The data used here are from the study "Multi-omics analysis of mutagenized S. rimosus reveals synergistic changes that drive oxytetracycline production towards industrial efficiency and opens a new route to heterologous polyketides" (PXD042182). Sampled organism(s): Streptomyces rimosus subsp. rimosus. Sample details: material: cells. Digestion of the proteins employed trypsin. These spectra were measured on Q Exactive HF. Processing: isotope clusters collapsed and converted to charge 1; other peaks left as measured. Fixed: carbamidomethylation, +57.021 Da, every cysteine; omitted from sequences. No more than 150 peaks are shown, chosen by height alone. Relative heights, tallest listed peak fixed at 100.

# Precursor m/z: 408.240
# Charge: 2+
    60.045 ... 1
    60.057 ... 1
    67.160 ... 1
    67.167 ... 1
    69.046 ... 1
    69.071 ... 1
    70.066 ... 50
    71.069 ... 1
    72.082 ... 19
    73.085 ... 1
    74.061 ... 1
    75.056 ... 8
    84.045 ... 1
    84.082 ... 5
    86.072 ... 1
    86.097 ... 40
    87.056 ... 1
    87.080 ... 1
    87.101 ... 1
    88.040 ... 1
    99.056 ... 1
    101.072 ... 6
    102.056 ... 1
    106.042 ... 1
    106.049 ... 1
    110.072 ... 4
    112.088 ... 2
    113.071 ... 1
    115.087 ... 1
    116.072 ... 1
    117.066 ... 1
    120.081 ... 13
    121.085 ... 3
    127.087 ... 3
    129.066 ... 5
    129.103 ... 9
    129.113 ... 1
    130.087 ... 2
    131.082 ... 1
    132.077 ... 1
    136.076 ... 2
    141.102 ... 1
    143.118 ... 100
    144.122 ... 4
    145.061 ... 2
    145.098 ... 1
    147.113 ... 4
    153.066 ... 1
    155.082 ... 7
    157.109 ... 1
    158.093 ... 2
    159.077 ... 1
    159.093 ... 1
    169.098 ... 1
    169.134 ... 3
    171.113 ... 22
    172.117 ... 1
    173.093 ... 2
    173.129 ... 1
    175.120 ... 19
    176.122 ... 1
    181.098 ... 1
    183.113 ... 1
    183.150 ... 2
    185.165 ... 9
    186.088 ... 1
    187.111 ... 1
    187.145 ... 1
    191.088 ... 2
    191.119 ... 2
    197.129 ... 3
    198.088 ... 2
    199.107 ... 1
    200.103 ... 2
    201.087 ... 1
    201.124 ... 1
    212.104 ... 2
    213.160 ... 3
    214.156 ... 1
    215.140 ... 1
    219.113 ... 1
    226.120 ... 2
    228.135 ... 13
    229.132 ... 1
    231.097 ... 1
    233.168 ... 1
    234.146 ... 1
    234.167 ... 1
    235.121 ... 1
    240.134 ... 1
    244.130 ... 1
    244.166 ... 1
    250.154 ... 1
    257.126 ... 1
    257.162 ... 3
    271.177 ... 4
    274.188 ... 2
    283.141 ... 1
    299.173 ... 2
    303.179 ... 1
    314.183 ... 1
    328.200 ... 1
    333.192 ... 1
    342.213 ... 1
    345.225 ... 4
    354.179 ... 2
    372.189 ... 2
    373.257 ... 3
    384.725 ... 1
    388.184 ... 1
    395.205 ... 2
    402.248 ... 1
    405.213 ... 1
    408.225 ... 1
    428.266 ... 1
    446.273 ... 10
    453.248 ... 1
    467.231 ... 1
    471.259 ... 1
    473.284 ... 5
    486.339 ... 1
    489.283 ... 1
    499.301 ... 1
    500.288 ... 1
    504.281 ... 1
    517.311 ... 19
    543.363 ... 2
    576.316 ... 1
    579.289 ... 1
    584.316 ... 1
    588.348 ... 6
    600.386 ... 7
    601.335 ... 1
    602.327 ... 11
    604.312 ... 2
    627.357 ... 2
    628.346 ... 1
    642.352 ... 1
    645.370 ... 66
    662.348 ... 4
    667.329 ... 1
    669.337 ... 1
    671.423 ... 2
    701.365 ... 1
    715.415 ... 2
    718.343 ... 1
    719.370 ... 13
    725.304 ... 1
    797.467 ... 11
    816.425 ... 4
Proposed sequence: GIGAATAVR
ID confidence: 99%
Also possible: n/a
PTMs: none
Formula: C34H62N12O11
Neutral mass: 814.465 Da
Marked peaks:
m/z 143.118: a2
m/z 645.370: y7
m/z 86.097: imm. L/I
m/z 171.113: b2
m/z 72.082: imm. V
m/z 175.120: y1
m/z 517.311: y5
m/z 228.135: b3
m/z 446.273: y4
m/z 155.082: internal AT-H2O
m/z 101.072: internal GA-CO
m/z 588.348: y6
m/z 129.066: internal GA
m/z 345.225: y3
m/z 144.122: a2 isotope
m/z 271.177: a4
m/z 257.162: y2-NH3
m/z 112.088: imm. R-NH3
m/z 173.093: internal AT
m/z 158.093: y1-NH3
m/z 627.357: y7-H2O
m/z 200.103: internal GAA
m/z 274.188: y2
m/z 226.120: internal AAT-H2O
m/z 299.173: b4
m/z 500.288: y5-NH3
m/z 74.061: imm. T
m/z 628.346: y7-NH3
m/z 145.098: internal AT-CO
m/z 250.154: y5-H2O 2+
m/z 328.200: y3-NH3
m/z 87.101: imm. L/I isotope
m/z 314.183: y7-H2O 2+
m/z 244.130: internal AAT
m/z 157.109: y1-H2O
m/z 499.301: y5-H2O
m/z 172.117: b2 isotope
m/z 428.266: y4-H2O
m/z 73.085: imm. V isotope
m/z 471.259: b6
m/z 176.122: y1 isotope
m/z 453.248: b6-H2O
m/z 129.113: imm. R